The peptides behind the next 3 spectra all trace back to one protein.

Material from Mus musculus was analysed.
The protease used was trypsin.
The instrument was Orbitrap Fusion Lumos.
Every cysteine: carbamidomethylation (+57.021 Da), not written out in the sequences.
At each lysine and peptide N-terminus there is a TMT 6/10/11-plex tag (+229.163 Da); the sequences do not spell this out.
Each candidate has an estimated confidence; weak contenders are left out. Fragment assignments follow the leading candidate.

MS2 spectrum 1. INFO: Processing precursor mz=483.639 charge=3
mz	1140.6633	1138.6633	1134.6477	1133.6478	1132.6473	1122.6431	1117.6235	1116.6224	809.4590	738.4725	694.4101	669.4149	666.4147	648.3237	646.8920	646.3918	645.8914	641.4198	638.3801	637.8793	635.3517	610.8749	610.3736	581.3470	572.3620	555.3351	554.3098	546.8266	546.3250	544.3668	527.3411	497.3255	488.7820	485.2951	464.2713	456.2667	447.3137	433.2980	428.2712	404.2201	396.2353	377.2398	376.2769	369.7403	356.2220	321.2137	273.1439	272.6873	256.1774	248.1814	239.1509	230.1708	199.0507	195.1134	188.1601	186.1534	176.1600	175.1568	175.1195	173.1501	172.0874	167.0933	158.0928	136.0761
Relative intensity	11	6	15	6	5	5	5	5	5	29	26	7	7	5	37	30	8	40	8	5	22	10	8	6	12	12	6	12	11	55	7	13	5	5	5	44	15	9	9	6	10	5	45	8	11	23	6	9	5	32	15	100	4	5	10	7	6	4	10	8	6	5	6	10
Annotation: y1 +K at 376.2769; y2 +A at 447.3137; y3 +P at 544.3668; y3++ at 272.6873; y4 +P at 641.4198; y4++ at 321.2137; y5 +P at 738.4725; y5++ at 369.7403; y7++ +VR at 497.3255; b2 +PE at 456.2667; b3 +V at 555.3351; b4++ +R at 356.2220; b4-NH3 at 694.4101; b5-NH3++ at 396.2353; a2 at 428.2712; a3 at 527.3411; PP internal at 195.1134; VR internal at 256.1774; whole tag at 230.1708
Likeliest peptide: PEVRPPPAK [99%]

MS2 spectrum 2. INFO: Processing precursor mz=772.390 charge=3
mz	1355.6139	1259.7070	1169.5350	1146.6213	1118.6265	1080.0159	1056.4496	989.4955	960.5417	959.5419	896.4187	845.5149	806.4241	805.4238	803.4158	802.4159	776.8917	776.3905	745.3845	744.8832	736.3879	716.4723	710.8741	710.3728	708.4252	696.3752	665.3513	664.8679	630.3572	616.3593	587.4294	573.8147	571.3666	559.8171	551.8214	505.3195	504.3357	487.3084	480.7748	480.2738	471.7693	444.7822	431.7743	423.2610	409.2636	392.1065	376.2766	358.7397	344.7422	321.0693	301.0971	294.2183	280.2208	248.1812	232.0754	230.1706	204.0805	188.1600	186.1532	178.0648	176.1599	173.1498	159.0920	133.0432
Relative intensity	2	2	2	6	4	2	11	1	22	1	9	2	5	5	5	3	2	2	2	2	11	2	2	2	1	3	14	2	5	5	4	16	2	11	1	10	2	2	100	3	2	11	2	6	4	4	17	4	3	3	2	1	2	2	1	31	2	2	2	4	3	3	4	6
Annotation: y1 +K at 376.2766; y2 +Q[Deamidated] at 505.3195; y3 +C at 665.3513; y4 +A at 736.3879; y5 +C at 896.4187; y6 +C at 1056.4496; y7 +I at 1169.5350; y8 +W at 1355.6139; b1 +K at 587.4294; b1++ at 294.2183; b2 +E at 716.4723; b2++ at 358.7397; b3 +E at 845.5149; b3++ at 423.2610; b4 +D at 960.5417; b4++ at 480.7748; b5 +W at 1146.6213; b5++ at 573.8147; b6 +I at 1259.7070; b6++ at 630.3572; b7++ +C at 710.3728; y2-H2O at 487.3084; b4-H2O++ at 471.7693; a5 at 1118.6265; CA-CO internal at 204.0805; CA internal at 232.0754; CC internal at 321.0693; CCA internal at 392.1065; C(cam) immonium at 133.0432; W immonium at 159.0920; whole tag at 230.1706; b7++ 13C at 710.8741
Likeliest peptide: KEEDWICCACQ[Deamidated]K [99%]

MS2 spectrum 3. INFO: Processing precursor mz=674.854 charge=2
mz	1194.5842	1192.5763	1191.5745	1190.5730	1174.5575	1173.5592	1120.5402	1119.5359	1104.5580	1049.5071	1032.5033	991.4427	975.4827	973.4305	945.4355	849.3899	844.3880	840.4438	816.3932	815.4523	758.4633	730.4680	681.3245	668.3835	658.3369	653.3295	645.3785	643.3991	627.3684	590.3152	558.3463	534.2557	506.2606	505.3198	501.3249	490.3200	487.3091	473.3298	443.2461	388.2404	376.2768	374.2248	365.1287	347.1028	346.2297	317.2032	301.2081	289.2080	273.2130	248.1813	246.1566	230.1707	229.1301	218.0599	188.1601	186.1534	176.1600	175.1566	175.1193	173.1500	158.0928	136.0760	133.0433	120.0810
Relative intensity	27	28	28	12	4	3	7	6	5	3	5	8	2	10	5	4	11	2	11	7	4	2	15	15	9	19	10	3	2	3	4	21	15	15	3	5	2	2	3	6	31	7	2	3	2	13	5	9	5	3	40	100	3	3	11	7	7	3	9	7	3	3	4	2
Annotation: y1 +K at 376.2768; y2 +Q[Deamidated] at 505.3198; y3 +Y at 668.3835; y4 +F at 815.4523; y5 +C at 975.4827; y6 +G at 1032.5033; b1 +S at 317.2032; b2 +G at 374.2248; b3 +C at 534.2557; b4 +F at 681.3245; b5 +Y at 844.3880; b6 +Q[Deamidated] at 973.4305; y2-H2O at 487.3091; a1 at 289.2080; a2 at 346.2297; a3 at 506.2606; a4 at 653.3295; a5 at 816.3932; a6 at 945.4355; GCF internal at 365.1287; F immonium at 120.0810; C(cam) immonium at 133.0433; Y immonium at 136.0760; whole tag at 230.1707
Likeliest peptide: SGCFYQ[Deamidated]K [99%]

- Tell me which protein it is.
  Myelin-associated oligodendrocyte basic protein (Mobp, Q9D2P8).

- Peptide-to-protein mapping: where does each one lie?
  SGCFYQK (49-55), KEEDWICCACQK (56-67), PEVRPPPAK (128-136).

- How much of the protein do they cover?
  They account for 28 of the protein's 170 residues (16%).